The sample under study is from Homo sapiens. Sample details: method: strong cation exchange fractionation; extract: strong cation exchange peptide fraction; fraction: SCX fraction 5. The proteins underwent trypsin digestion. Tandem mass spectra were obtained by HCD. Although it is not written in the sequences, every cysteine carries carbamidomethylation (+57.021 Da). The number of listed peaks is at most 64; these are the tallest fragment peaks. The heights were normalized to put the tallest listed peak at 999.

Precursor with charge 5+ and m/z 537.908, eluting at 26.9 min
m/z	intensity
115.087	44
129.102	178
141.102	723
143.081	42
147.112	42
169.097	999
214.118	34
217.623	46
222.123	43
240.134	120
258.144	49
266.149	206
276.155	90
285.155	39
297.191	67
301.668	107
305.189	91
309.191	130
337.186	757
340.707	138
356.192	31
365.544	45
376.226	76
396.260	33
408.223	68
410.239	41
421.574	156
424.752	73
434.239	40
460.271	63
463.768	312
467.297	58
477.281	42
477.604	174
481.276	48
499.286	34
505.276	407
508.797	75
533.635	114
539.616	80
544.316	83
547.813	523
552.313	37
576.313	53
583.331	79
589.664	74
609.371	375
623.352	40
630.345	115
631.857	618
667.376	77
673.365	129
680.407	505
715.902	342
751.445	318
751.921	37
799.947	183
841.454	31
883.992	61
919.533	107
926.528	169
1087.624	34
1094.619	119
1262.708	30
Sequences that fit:
  KPVAAAAAAPAPAPAPAPAPAPAKPKEEK, 99%
Theoretical neutral mass: 2684.5014 Da; Intensity explained: 92%; Cleavages seen: 19 of 28; Species: Homo sapiens
Marked peaks: 147.11 [y1], 276.16 [y2], 630.35 [y5], 926.53 [y8], 463.77 [y8++], 499.29 [y9++], 1094.62 [y10], 547.81 [y10++], 365.54 [y10+++], 583.33 [y11++], 1262.71 [y12], 631.86 [y12++], 421.57 [y12+++], 667.38 [y13++], 715.90 [y14++], 477.60 [y14+++], 799.95 [y16++], 533.64 [y16+++], 883.99 [y18++], 589.66 [y18+++], 396.26 [b4], 467.30 [b5], 609.37 [b7], 305.19 [b7++], 680.41 [b8], 340.71 [b8++], 751.45 [b9], 376.23 [b9++], 424.75 [b10++], 919.53 [b11], 460.27 [b11++], 508.80 [b12++], 1087.62 [b13], 544.32 [b13++], 129.10 [y1-H2O], 258.14 [y2-H2O], 751.92 [b18-H2O++], 115.09 [int(AA-CO)], 141.10 [int(AP-CO)], 143.08 [int(AA)], 169.10 [int(AP)], 214.12 [int(AAA)], 240.13 [int(AAP)], 266.15 [int(PAP)], 285.16 [int(AAAA)], 297.19 [int(PAK)], 337.19 [int(APAP)], 410.24 [int(PVAAA)], 434.24 [int(PAPAP)], 481.28 [int(PVAAAA)], 505.28 [int(PAPAPA)]